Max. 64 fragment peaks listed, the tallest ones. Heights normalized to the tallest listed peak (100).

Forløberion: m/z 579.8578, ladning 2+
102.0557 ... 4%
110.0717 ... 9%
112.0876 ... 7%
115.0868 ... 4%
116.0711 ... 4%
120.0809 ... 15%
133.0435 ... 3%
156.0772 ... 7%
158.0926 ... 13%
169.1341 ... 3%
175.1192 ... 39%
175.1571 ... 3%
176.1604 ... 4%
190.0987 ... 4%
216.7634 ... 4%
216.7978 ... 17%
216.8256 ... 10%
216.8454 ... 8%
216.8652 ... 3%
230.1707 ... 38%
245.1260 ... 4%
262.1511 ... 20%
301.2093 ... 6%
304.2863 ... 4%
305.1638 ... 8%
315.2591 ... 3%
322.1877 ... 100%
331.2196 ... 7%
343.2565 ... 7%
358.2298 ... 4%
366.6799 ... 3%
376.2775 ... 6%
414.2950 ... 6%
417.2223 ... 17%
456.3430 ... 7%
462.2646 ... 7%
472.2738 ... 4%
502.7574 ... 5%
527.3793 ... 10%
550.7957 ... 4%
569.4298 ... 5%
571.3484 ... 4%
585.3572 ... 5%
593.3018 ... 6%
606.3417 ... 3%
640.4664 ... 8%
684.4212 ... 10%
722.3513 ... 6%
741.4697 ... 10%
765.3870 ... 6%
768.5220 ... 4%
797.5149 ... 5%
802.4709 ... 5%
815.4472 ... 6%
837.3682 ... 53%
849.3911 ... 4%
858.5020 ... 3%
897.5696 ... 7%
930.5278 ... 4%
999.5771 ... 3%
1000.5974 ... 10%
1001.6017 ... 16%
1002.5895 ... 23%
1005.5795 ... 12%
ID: [+229.1629]-ALLIQESR, near certain, 99%
Precursor error: +3.4 ppm | Bond coverage: 7 of 7 | Precursor neutral mass: 1157.701 Da | Stretches of unproven order: none
Fragment assignments: 175.1192 = y1+, 262.1511 = y2+, 858.5020 = y7+, 301.2093 = b1+, 414.2950 = b2+, 527.3793 = b3+, 640.4664 = b4+, 768.5220 = b5+, 897.5696 = b6+, 158.0926 = y1-NH3+, 245.1260 = y2-NH3+, 571.3484 = parent-NH3++, 102.0557 = Imm-E, 112.0876 = Imm-R-NH3, 230.1707 = whole tag

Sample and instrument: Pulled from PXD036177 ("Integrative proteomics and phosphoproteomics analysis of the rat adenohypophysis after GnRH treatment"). Sample source (organism): Rattus norvegicus. For digestion, trypsin was used. Setup: Q Exactive HF, HCD.